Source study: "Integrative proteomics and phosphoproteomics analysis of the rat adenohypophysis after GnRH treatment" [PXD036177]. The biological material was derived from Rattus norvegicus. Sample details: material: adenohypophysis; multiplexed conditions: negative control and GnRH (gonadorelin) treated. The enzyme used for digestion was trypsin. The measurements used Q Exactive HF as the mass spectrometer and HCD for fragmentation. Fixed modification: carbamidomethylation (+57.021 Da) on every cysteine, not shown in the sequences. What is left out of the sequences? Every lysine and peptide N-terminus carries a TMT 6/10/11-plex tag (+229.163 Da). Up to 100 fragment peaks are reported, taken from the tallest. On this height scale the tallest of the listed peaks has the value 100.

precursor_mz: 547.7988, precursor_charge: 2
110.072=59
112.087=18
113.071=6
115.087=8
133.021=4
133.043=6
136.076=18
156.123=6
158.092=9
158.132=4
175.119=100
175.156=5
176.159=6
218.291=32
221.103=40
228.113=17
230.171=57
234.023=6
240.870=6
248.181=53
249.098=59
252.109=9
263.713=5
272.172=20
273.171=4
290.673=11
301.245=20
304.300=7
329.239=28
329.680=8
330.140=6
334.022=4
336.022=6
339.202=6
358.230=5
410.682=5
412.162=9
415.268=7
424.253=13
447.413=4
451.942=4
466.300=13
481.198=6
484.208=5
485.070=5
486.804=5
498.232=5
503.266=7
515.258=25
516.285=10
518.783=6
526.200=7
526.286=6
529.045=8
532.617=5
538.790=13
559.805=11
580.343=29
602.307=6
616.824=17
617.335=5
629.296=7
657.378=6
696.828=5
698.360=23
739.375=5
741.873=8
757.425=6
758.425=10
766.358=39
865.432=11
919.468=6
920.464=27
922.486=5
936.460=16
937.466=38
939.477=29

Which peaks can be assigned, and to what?
y1 = 175.12, y5 = 515.26, y6 = 629.30, y7 = 766.36, b1 = 329.24, b2 = 466.30, b3 = 580.34, b4++ = 339.20, b7 = 920.46, y1-NH3 = 158.09, y3-NH3 = 330.14, y5-NH3 = 498.23, a1 = 301.25, precursor-H2O++ = 538.79, immonium H = 110.07, immonium R-NH3 = 112.09, intact tag = 230.17

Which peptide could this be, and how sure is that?
VHNPAGDR
Chance of being right: 95%